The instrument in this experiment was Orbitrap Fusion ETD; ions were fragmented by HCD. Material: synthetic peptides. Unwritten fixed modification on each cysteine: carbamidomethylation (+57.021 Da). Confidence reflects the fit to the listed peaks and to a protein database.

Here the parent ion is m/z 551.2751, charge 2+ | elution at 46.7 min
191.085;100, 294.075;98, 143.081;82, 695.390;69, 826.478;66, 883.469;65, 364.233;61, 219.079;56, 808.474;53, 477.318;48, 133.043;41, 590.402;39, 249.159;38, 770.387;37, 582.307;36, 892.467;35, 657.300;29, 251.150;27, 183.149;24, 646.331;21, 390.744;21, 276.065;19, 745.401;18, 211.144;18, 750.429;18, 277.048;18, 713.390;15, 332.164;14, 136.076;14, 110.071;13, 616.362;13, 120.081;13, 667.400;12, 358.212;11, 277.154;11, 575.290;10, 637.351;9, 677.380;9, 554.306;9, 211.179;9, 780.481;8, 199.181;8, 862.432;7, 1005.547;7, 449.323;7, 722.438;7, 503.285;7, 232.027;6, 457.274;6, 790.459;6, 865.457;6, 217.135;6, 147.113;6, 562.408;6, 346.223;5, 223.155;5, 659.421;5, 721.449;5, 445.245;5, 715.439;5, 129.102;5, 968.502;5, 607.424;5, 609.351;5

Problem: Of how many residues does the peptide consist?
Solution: Its length is 9 residues.

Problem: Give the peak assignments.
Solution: 294.075: y2 +CD | 657.300: y5 +HLL | 770.387: y6 +L | 883.469: y7 +I | 219.079: b2 +SM | 332.164: b3 +I | 445.245: b4 +L | 582.307: b5 +H | 695.390: b6 +L | 808.474: b7 +L | 968.502: b8 +C | 276.065: y2-18 | 865.457: y7-18 | 677.380: b6-18 | 790.459: b7-18 | 191.085: a2 | 554.306: a5 | 667.400: a6 | 780.481: a7 | 223.155: internal-LH-28 | 251.150: internal-LH | 358.212: internal-MIL | 364.233: internal-ILH | 477.318: internal-ILHL | 110.071: imm(H) | 133.043: imm(C(cam))

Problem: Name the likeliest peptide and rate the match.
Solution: SMILHLLCD
Estimated confidence: secure, 99%
Other possibilities: none